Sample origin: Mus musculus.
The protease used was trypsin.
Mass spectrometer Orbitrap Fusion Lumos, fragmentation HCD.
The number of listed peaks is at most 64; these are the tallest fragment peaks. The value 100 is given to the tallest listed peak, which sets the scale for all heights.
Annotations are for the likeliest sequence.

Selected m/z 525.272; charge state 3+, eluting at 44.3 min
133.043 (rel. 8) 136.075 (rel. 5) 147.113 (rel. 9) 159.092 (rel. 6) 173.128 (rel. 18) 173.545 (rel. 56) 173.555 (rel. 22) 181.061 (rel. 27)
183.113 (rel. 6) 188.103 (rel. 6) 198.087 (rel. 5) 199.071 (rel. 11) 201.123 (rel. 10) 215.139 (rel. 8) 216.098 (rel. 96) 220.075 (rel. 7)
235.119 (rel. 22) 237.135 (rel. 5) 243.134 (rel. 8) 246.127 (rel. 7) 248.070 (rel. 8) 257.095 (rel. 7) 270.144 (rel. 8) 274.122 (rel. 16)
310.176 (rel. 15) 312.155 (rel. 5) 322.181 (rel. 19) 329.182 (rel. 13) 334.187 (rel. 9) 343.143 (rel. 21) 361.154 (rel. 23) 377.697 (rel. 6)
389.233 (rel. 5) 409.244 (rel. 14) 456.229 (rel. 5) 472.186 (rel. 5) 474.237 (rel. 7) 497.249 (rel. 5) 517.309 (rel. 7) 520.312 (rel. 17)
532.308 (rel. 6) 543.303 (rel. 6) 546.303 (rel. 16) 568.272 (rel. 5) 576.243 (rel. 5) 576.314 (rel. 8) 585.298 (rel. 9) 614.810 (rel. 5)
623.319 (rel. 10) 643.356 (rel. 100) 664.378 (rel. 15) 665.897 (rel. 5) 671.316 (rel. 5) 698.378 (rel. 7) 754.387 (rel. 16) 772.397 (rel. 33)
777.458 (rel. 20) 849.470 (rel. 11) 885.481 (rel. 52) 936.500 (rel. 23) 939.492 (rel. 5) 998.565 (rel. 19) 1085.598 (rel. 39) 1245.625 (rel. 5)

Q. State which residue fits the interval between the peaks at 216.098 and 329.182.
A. The peaks are 113.084 apart, matching leucine or isoleucine (L/I) with residue mass 113.084.

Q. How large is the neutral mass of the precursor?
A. In daltons, 1572.794, from (m/z − 1.00728) × 3.

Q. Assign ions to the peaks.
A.
- 147.113: y1 +K
- 310.176: y2 +Y
- 409.244: y3 +V
- 546.303: y4 +H
- 643.356: y5 +P
- 322.181: y5++
- 772.397: y6 +E
- 885.481: y7 +L
- 998.565: y8 +L
- 1085.598: y9 +S
- 543.303: y9++
- 1245.625: y10 +C(cam)
- 623.319: y10++
- 216.098: b2 +SQ
- 329.182: b3 +L
- 576.243: b5 +C(cam)S
- 754.387: y6-H2O
- 377.697: y6-H2O++
- 614.810: y10-NH3++
- 198.087: b2-H2O
- 199.071: b2-NH3
- 312.155: b3-NH3
- 472.186: b4-NH3
- 671.316: b6-H2O
- 188.103: a2
- 173.128: int. SL-CO
- 183.113: int. SL-H2O
- 201.123: int. SL
- 215.139: int. LE-CO
- 220.075: int. C(cam)S-CO
- 235.119: int. PH
- 237.135: int. HV
- 243.134: int. LE
- 246.127: int. LC(cam)-CO
- 248.070: int. C(cam)S
- 274.122: int. LC(cam)
- 334.187: int. PHV
- 343.143: int. LC(cam)S-H2O
- 361.154: int. LC(cam)S
- 474.237: int. LC(cam)SL
- 497.249: int. PHVY
- 133.043: Imm-C(cam)
- 136.075: Imm-Y

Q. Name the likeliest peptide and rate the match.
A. SQLC(cam)SLLEPHVYK (confidence 99%)